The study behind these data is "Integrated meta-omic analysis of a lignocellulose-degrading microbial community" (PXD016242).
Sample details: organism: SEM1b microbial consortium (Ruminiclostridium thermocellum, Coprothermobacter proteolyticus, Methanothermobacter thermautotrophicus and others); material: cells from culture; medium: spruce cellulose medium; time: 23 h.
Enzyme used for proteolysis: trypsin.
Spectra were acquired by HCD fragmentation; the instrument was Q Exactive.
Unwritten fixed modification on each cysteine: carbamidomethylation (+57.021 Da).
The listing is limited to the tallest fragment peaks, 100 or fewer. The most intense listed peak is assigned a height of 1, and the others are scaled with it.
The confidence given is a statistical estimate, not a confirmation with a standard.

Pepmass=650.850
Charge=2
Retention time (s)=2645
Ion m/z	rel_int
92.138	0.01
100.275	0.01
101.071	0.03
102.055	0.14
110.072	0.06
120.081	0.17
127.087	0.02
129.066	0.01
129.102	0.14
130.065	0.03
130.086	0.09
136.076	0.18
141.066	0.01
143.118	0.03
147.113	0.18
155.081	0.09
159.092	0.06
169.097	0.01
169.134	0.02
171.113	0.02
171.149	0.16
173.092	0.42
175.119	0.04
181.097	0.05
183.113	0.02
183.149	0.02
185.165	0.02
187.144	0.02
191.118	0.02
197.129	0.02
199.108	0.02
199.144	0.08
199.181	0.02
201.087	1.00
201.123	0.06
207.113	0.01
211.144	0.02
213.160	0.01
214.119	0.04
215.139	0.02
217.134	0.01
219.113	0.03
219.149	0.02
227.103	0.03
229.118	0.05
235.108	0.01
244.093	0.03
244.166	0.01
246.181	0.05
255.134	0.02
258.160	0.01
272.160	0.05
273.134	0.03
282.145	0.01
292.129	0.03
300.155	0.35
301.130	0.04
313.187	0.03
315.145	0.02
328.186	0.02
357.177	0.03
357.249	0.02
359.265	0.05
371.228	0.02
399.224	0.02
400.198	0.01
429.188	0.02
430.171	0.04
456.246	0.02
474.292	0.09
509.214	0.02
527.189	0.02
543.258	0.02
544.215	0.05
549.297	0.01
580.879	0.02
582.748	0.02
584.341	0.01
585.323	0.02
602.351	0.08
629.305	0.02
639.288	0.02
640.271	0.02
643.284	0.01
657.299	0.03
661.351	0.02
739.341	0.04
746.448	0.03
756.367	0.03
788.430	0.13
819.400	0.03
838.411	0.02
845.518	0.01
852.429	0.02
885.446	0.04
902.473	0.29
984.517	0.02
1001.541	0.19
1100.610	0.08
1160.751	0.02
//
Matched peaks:
147.113 y1 +K
246.181 y2 +V
359.265 y3 +L
474.292 y4 +D
602.351 y5 +Q
788.430 y6 +W
902.473 y7 +N
1001.541 y8 +V
1100.610 y9 +V
201.087 b2 +AE
300.155 b3 +V
399.224 b4 +V
129.102 y1-H2O
130.086 y1-NH3
584.341 y5-H2O
585.323 y5-NH3
885.446 y7-NH3
984.517 y8-NH3
282.145 b3-H2O
173.092 a2
272.160 a3
371.228 a4
171.149 int. VV-CO
185.165 int. LV-CO
199.144 int. VV
201.123 int. EV-CO
213.160 int. LV
214.119 int. VN
229.118 int. EV
244.093 int. QD
273.134 int. NW-CO
301.130 int. NW
313.187 int. VVN
315.145 int. WQ
328.186 int. EVV
357.177 int. QDL
400.198 int. VNW
429.188 int. NWQ
430.171 int. WQD
456.246 int. QDLV
543.258 int. WQDL
544.215 int. NWQD
101.071 Q immonium
102.055 E immonium
159.092 W immonium
Call: AEVVNWQDLVK
Match confidence: secure
Modified residues: none; Elemental formula: C59H93N15O18; Matched intensity: 74%; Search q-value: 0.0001; From protein: GTP-dependent nucleic acid-binding protein EngD (COPRO5265_1291, B5Y9Z6); Residues: 300-310; Species: Coprothermobacter proteolyticus; Neutral mass: 1299.685 Da; Stretches of unproven order: A1-E2